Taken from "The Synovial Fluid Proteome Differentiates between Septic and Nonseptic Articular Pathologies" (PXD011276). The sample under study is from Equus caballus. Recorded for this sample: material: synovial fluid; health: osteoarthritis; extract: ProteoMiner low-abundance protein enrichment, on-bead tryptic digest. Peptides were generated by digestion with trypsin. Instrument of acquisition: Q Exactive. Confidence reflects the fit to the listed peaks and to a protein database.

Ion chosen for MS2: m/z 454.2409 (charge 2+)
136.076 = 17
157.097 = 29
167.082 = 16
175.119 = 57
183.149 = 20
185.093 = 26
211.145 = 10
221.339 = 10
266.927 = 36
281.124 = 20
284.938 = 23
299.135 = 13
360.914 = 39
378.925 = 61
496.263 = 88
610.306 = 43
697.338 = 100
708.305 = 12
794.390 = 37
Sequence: IPSNPSHR
Est. probability: 99%
Molecular formula: C38H62N14O12; Theoretical neutral mass: 906.4672 Da; Share of listed intensity explained: 70%; Bonds covered: 5 of 7; Taxon: Equus caballus; Observed mass: 906.467 Da
Marked peaks: 175.12 [y1] | 496.26 [y4] | 610.31 [y5] | 697.34 [y6] | 794.39 [y7] | 211.15 [b2] | 183.15 [a2] | 157.10 [int PS-CO] | 167.08 [int PS-H2O] | 185.09 [int PS] | 281.12 [int PSN-H2O] | 299.14 [int PSN]